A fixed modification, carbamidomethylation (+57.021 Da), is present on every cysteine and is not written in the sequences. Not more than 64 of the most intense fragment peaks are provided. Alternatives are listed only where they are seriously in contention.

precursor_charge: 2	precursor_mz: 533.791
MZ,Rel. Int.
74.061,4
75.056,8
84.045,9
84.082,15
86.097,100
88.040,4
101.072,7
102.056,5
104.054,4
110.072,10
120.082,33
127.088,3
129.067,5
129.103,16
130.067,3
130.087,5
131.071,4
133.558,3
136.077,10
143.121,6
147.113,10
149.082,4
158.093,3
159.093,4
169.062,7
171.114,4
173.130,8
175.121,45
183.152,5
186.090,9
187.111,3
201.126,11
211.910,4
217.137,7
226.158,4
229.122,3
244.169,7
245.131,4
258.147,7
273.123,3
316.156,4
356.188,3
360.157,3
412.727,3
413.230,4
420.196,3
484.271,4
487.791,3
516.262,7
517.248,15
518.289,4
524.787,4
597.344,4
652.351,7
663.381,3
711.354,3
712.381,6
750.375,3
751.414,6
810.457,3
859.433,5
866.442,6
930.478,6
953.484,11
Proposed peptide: ISDVGFGMLK 70%
Precursor neutral mass: 1065.567 Da
Labelled peaks:
y1 147.113
y6 652.351
y7 751.414
y8 866.442
y9 953.484
b2 201.126
b3 316.156
y1-H2O 129.103
y1-NH3 130.087
a2 173.130
parent-H2O²⁺ 524.787
K-NH3 immonium 84.082
L/I immonium 86.097
D immonium 88.040
M immonium 104.054
F immonium 120.082

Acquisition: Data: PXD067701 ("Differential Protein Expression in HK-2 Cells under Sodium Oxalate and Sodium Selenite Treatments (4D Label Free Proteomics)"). Sample species: Homo sapiens. Sample details: strain: HK-2; material: cells. Digested with trypsin. Setup: Q Exactive, HCD.